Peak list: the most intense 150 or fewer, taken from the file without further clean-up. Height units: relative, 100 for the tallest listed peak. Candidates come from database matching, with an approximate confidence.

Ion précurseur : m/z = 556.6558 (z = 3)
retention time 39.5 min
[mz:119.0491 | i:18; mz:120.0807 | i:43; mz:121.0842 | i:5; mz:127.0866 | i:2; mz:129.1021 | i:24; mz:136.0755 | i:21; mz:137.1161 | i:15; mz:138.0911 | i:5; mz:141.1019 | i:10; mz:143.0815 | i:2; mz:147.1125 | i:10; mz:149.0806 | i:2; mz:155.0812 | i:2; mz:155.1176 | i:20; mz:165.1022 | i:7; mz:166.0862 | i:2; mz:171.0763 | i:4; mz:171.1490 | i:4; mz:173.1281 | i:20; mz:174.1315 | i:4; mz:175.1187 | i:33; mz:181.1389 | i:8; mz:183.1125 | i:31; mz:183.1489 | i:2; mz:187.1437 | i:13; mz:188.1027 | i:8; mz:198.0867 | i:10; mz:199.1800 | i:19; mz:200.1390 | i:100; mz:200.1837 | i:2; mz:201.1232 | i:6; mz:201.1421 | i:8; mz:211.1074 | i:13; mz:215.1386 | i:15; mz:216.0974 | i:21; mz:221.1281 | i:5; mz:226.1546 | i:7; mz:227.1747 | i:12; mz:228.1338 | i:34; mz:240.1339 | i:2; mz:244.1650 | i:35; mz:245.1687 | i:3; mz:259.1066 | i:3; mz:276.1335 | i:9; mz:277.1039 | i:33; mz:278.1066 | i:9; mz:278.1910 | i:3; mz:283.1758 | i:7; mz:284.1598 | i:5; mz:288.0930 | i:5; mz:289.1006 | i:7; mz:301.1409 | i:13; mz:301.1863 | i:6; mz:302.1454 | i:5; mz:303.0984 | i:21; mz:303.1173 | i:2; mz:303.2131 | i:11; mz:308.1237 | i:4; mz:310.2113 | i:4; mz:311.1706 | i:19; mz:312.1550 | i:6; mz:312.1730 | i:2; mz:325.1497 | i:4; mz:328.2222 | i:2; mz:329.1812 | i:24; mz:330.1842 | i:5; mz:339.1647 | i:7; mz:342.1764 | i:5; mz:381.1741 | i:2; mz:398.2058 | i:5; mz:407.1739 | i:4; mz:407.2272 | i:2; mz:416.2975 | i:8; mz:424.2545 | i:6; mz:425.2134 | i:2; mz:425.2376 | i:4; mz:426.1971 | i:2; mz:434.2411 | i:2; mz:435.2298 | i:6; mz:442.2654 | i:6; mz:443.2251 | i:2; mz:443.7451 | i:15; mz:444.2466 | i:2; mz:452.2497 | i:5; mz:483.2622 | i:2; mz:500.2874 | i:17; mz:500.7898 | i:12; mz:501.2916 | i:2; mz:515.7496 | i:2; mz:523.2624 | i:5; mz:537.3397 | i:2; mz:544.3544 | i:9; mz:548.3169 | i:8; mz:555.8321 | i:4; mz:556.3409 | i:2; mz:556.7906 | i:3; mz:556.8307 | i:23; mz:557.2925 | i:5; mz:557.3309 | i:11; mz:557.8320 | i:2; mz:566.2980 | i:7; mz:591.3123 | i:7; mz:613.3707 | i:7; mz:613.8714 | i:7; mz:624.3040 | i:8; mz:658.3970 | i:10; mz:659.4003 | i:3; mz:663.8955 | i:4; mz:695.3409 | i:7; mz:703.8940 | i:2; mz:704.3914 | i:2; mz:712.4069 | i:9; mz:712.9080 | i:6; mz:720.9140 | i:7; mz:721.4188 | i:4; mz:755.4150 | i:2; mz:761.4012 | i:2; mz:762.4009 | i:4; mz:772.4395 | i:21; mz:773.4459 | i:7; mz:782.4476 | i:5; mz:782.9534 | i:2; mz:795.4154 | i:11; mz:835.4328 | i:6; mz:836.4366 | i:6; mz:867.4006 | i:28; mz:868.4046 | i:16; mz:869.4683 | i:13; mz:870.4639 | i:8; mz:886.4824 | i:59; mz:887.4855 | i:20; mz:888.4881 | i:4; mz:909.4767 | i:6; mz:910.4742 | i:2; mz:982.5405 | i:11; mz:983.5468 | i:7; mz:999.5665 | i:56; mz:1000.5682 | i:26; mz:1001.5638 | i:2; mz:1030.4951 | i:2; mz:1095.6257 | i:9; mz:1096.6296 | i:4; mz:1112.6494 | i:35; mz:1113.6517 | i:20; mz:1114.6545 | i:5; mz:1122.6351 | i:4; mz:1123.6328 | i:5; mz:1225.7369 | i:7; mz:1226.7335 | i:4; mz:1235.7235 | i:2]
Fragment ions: 200.1390 is a2+, 886.4824 is y7+, 999.5665 is y8+, 1112.6494 is y9+, 228.1338 is b2+, 175.1187 is y1+, 1000.5682 is y8+ M+1, 329.1812 is internal LNT, 216.0974 is internal NT, 772.4395 is y6+, 887.4855 is y7+ M+1, 1113.6517 is y9+ M+1, 199.1800 is internal LL-CO, 311.1706 is internal LNT-H2O, 500.2874 is y8++, 443.7451 is y7++, 215.1386 is internal TL, 187.1437 is internal TL-CO, 211.1074 is b2-NH3+, 500.7898 is y8++ M+1, 227.1747 is internal LL, 303.2131 is y2+, 982.5405 is y8-NH3+, 658.3970 is y5+, 198.0867 is internal NT-H2O, 1095.6257 is y9-NH3+, 712.4069 is y12-NH3++, 544.3544 is y4+, 416.2975 is y3+, 201.1421 is a2+ M+1, 188.1027 is internal NT-CO, 548.3169 is y9-NH3++, 773.4459 is y6+ M+1, 720.9140 is y12++, 613.3707 is y10++, 613.8714 is y10++ M+1, 983.5468 is y8-NH3+ M+1, 1225.7369 is y10+, 435.2298 is y7-NH3++, 442.2654 is internal LNTL, 712.9080 is y12-NH3++ M+1, 342.1764 is b3+, 1114.6545 is y9+ M+2, 330.1842 is internal LNT M+1, 888.4881 is y7+ M+2, 721.4188 is y12++ M+1, 1226.7335 is y10+ M+1, 310.2113 is internal TLL-H2O, 1096.6296 is y9-NH3+ M+1, 325.1497 is b3-NH3+, 663.8955 is y11++, 659.4003 is y5+ M+1, 444.2466 is y7++ M+1, 425.2134 is b4-H2O+, 426.1971 is b4-NH3+, 328.2222 is internal TLL, 501.2916 is y8++ M+2, 1001.5638 is y8+ M+2, 755.4150 is y6-NH3+, 312.1730 is internal LNT-H2O M+1, 443.2251 is b4+, 200.1837 is internal LL-CO M+1
Ranked matches:
1. NLNTLLLNNNQIKR: very strong, 99%
Modifications: none | Elemental formula: C71H126N24O22 | Theoretical neutral mass: 1666.9479 Da | Mass error: -1.4 ppm | From protein: Peroxidasin homolog (PXDN, Q92626) | Protein's organism: Homo sapiens | Observed mass: 1666.946 Da

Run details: The biological material was derived from Homo sapiens. Digestion of the proteins employed trypsin. Fragmentation used: HCD.